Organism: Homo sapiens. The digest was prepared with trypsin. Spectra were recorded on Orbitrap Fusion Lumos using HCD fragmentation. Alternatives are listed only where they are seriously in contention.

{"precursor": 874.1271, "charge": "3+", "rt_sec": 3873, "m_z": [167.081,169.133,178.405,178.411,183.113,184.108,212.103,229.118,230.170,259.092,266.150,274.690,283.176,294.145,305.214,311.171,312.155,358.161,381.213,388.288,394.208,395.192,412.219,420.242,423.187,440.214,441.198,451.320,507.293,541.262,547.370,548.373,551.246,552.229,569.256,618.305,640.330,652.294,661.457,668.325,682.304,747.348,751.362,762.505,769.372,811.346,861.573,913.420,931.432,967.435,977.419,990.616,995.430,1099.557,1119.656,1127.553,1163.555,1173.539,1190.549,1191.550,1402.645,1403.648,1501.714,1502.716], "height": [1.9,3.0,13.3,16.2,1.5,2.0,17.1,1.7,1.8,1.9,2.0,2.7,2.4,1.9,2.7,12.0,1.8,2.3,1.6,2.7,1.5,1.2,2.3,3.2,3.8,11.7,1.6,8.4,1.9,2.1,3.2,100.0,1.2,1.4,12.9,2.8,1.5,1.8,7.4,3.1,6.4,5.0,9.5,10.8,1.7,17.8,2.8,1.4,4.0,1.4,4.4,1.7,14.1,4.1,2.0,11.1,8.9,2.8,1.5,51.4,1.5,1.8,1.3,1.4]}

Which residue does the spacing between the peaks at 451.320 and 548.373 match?
The peaks are 97.053 apart, matching proline (P) with residue mass 97.053.

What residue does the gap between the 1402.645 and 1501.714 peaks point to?
Peak-to-peak difference 99.069; matches valine (V), residue mass 99.068.

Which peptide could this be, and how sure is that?
[+304.2071]-DM[+15.9949]DEPSPVPNVEEVTLPK[+304.2071] (confidence 99%)

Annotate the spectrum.
451.320 (y1), 548.373 (y2), 274.690 (y2²⁺), 661.457 (y3), 762.505 (y4), 861.573 (y5), 990.616 (y6), 1119.656 (y7), 420.242 (b1), 682.304 (b3), 811.346 (b4), 995.430 (b6), 1191.550 (b8), 1402.645 (b10), 1501.714 (b11), 618.305 (b3-CH4SO), 747.348 (b4-CH4SO), 931.432 (b6-CH4SO), 977.419 (b6-H2O), 1127.553 (b8-CH4SO), 1173.539 (b8-H2O), 967.435 (a6), 1163.555 (a8), 184.108 (internal-PN-CO), 212.103 (internal-PN), 229.118 (internal-VE), 259.092 (internal-EE), 311.171 (internal-VPN), 358.161 (internal-VEE), 381.213 (internal-PSPV), 440.214 (internal-PNVE), 507.293 (internal-PVPNV), 569.256 (internal-PNVEE), 668.325 (internal-PNVEEV), 305.214 (intact tag), 1403.648 (b10 M+1), 1502.716 (b11 M+1)

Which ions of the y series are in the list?
y1, y2, y3, y4, y5, y6 and y7.

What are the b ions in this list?
b1, b3, b4, b6, b8, b10 and b11.

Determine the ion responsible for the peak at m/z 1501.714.
Identity of m/z 1501.714: b11 - the first 11 residues (DMDEPSPVPNV), charge 1+.